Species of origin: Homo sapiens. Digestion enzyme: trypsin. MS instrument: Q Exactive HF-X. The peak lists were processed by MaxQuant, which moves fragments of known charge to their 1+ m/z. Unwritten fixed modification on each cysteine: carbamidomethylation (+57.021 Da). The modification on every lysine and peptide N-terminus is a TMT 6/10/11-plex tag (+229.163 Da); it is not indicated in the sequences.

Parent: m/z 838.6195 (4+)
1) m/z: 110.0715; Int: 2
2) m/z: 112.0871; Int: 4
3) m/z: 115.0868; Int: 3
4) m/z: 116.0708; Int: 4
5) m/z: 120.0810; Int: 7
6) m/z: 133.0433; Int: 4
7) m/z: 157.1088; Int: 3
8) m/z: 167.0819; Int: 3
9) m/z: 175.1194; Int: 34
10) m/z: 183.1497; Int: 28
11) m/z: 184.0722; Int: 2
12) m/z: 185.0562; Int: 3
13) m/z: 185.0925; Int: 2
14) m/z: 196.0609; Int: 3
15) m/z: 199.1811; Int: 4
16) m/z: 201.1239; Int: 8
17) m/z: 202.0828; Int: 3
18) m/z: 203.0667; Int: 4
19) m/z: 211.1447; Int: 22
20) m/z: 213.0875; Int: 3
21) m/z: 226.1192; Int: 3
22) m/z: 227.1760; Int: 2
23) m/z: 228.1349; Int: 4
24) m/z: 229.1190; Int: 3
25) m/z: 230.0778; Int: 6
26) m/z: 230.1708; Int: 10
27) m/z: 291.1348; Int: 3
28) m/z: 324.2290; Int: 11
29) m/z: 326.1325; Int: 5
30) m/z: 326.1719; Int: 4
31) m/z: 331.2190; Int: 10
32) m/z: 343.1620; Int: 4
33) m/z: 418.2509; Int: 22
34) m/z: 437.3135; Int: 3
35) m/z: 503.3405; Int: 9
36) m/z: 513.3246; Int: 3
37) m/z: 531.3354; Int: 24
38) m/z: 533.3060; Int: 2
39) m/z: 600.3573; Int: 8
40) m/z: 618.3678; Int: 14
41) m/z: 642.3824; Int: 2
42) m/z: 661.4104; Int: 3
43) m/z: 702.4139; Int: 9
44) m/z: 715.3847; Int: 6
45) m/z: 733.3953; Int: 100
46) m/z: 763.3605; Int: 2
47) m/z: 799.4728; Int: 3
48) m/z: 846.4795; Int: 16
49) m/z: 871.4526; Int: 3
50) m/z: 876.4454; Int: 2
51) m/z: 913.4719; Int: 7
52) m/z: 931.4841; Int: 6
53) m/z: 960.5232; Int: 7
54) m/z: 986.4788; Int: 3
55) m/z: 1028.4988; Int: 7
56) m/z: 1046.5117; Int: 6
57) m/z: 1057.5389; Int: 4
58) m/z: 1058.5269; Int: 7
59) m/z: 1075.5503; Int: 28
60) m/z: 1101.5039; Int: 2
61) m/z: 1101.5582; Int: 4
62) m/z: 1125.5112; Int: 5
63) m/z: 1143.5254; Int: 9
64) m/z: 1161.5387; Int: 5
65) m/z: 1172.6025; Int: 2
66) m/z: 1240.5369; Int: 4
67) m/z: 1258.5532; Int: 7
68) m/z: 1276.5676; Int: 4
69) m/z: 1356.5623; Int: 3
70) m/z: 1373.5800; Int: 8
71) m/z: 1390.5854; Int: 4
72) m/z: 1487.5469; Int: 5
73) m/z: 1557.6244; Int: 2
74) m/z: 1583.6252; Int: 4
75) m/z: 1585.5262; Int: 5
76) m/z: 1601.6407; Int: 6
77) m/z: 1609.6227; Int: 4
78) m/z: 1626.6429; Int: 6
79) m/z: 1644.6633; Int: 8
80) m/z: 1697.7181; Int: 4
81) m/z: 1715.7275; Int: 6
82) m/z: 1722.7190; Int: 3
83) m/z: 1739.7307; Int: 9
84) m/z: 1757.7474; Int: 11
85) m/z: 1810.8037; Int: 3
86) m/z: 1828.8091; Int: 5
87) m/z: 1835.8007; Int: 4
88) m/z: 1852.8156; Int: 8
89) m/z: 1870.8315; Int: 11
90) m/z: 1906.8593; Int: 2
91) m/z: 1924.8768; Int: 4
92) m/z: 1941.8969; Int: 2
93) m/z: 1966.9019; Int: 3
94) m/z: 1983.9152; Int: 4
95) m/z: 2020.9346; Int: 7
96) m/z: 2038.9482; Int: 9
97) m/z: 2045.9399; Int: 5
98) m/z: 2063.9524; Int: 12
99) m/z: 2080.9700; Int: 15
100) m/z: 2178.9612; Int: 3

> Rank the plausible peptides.
  TSLSDLNDPIILS(+79.97)S(+79.97)DDDDDNDRTNRR: high

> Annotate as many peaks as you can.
{"175.1194": "y1", "702.4139": "y5", "931.4841": "y7", "1046.5117": "y8", "1161.5387": "y9", "1276.5676": "y10", "331.2190": "b1", "418.2509": "b2", "531.3354": "b3", "618.3678": "b4", "733.3953": "b5", "846.4795": "b6", "960.5232": "b7", "1075.5503": "b8", "1172.6025": "b9", "157.1088": "y1-H2O", "913.4719": "y7-H2O", "1028.4988": "y8-H2O", "1143.5254": "y9-H2O", "1258.5532": "y10-H2O", "1373.5800": "y11-H2O", "2178.9612": "y18-H3PO4", "513.3246": "b3-H2O", "600.3573": "b4-H2O", "715.3847": "b5-H2O", "1057.5389": "b8-H2O", "1058.5269": "b8-NH3", "503.3405": "a3", "183.1497": "int. PI-CO", "185.0562": "int. SD-H2O", "185.0925": "int. DP-CO", "199.1811": "int. II-CO", "201.1239": "int. SL", "202.0828": "int. ND-CO", "203.0667": "int. SD", "211.1447": "int. PI", "213.0875": "int. DP", "227.1760": "int. II", "228.1349": "int. LN", "229.1190": "int. DL", "230.0778": "int. ND", "324.2290": "int. PII", "326.1719": "int. DPI", "343.1620": "int. DLN", "437.3135": "int. PIIL", "112.0871": "imm R-NH3", "230.1708": "tag ion"}

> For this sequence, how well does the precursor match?
The computed m/z is 838.6199; the error is therefore -0.4 ppm.

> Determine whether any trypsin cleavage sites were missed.
2, located after R22 and R25.